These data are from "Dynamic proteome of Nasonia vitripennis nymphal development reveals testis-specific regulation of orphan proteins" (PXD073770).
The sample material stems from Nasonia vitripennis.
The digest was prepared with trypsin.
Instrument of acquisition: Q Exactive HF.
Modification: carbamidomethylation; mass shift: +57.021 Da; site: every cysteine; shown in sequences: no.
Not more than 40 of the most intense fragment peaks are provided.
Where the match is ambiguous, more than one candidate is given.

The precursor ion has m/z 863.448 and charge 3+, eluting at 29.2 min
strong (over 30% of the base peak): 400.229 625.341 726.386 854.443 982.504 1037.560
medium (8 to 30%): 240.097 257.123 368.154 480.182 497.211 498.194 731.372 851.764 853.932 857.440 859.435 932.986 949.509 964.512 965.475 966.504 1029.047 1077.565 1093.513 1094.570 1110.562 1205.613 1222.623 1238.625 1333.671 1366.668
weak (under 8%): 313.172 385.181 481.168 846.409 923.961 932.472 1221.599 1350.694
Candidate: QGNNTPLKLQQQQQQQTPQPQR
How sure: 90%
Alternatives: none
Modifications: none; Calculated mass: 2587.3215 Da; Intensity explained: 81%; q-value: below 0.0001; Stretches of unproven order: Q1-T5, P6-Q11, P18-Q19, P20-R22
Ions assigned: {"625.341": "y5", "400.229": "y3", "726.386": "y6", "854.443": "y7", "982.504": "y8", "1037.560": "y17++", "1110.562": "y9", "498.194": "b5-NH3", "1238.625": "y10", "857.440": "precursor-H2O+++", "1029.047": "y17-NH3++", "1077.565": "b10-NH3", "965.475": "y8-NH3", "497.211": "b5-H2O", "257.123": "int(QQ)", "1366.668": "y11", "1333.671": "b12-NH3", "731.372": "b13-NH3++", "859.435": "b15-NH3++", "949.509": "b9-NH3", "1205.613": "b11-NH3", "1221.599": "y10-NH3", "1350.694": "b12", "385.181": "int(QQQ)", "313.172": "y5++"}